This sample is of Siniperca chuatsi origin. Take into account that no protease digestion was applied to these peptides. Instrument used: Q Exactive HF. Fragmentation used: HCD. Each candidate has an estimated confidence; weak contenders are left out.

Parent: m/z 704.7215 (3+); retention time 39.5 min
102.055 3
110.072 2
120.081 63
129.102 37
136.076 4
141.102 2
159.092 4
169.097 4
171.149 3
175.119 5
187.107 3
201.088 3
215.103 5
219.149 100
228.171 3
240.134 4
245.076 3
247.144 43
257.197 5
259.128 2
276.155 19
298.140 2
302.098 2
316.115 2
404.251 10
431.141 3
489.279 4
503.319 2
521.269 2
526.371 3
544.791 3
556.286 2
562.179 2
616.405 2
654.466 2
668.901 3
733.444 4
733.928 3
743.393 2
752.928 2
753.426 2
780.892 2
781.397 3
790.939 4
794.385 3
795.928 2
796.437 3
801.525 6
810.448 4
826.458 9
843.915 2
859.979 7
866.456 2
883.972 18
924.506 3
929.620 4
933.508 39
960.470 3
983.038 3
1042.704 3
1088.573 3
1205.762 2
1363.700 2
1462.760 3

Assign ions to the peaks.
276.16 → y2 +KE
404.25 → y3 +K
503.32 → y4 +V
616.41 → y5 +L
801.53 → y7 +GK
929.62 → y8 +K
1042.70 → y9 +L
1205.76 → y10 +Y
668.90 → y11^2 +M
790.94 → y13^2 +DE
826.46 → y14^2 +A
883.97 → y15^2 +D
933.51 → y16^2 +V
247.14 → b2 +FV
259.13 → y2-17
924.51 → y16-18^2
219.15 → a2
187.11 → internal-VD-28
215.10 → internal-VD
228.17 → internal-VK
245.08 → internal-DE
257.20 → internal-KK
302.10 → internal-DAD
316.12 → internal-ADE
431.14 → internal-DADE
102.06 → imm E
120.08 → imm F
136.08 → imm Y

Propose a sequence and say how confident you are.
FVVDADEMYLKGKLVKKE (99%)

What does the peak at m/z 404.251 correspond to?
Peak at m/z 404.251, assigned y3: the last 3 residues (KKE), charge 1+.